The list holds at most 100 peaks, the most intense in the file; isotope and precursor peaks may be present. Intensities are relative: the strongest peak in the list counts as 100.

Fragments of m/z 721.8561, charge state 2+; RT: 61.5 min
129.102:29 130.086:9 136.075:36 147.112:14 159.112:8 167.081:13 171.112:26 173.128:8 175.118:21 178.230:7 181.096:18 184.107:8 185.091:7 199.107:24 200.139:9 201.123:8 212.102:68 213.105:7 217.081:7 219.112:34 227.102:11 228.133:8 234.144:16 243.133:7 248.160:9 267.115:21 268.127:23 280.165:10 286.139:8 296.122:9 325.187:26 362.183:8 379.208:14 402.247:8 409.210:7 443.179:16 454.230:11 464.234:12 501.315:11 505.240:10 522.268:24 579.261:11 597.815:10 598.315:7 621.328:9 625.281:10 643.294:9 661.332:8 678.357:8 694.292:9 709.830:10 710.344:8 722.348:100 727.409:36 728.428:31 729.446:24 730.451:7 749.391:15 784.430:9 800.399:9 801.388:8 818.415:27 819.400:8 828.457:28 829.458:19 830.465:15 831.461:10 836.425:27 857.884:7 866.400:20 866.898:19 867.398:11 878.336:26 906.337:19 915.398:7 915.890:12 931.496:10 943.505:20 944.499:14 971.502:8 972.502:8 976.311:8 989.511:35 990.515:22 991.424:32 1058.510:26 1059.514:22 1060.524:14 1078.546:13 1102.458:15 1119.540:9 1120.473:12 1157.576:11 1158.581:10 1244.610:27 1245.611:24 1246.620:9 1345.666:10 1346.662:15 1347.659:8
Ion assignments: 175.118 [y1]; 402.247 [y3]; 501.315 [y4]; 727.409 [y6]; 828.457 [y7]; 1058.510 [y9]; 1157.576 [y10]; 1244.610 [y11]; 1345.666 [y12]; 199.107 [b2]; 286.139 [b3]; 181.096 [b2-H2O]; 268.127 [b3-H2O]; 171.112 [a2]; 443.179 [int(DTPE)]; 829.458 [y7 13C]; 830.465 [y7 13C2]; 831.461 [y7 13C3]; 1059.514 [y9 13C]; 1060.524 [y9 13C2]; 1158.581 [y10 13C]; 1245.611 [y11 13C]; 1246.620 [y11 13C2]; 1346.662 [y12 13C]; 1347.659 [y12 13C2]
Interpretation: PTSVDDTPEVLNR
Confidence in the match: 0.99
Error: -5.0 ppm
Matched intensity: 27%
Bond coverage: 9 of 12
Species: Mus musculus
Neutral mass: 1441.698 Da
Specificity: one end was not made by the enzyme
Order not fixed by the main ion series: P8-E9, L11-N12

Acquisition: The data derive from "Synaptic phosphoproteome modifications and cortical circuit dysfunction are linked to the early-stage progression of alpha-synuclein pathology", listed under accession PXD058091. Taxon: Mus musculus. The protease here was trypsin. Fragmentation by HCD; spectra measured on Orbitrap Fusion Lumos.